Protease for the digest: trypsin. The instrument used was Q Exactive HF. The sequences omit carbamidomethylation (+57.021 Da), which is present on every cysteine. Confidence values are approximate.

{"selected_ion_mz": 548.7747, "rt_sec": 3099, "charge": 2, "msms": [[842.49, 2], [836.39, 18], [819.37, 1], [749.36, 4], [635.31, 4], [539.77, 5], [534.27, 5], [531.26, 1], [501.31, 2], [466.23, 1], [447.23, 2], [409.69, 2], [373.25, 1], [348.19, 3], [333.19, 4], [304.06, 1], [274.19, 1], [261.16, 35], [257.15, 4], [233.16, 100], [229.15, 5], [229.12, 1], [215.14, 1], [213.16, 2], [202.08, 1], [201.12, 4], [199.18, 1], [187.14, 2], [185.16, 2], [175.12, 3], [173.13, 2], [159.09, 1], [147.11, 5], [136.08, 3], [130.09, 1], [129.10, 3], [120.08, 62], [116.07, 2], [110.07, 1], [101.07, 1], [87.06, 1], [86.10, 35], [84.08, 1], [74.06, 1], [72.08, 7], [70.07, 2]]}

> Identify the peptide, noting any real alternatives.
FLSNTSNWK
Estimated probability: 99%
Close rivals: nothing close

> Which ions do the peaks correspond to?
74.06 imm T | 84.08 imm K-NH3 | 86.10 imm L/I | 87.06 imm N | 120.08 imm F | 129.10 y1-H2O | 130.09 y1-NH3 | 147.11 y1 | 159.09 imm W | 173.13 int(LS-CO) | 201.12 int(LS) | 202.08 int(SN) | 233.16 a2 | 261.16 b2 | 333.19 y2 | 348.19 b3 | 409.69 y7-H2O^2+ | 447.23 y3 | 466.23 y8-H2O^2+ | 534.27 y4 | 539.77 parent-H2O^2+ | 635.31 y5 | 749.36 y6 | 819.37 y7-NH3 | 836.39 y7

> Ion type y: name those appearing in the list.
y1, y2, y3, y4, y5, y6 and y7.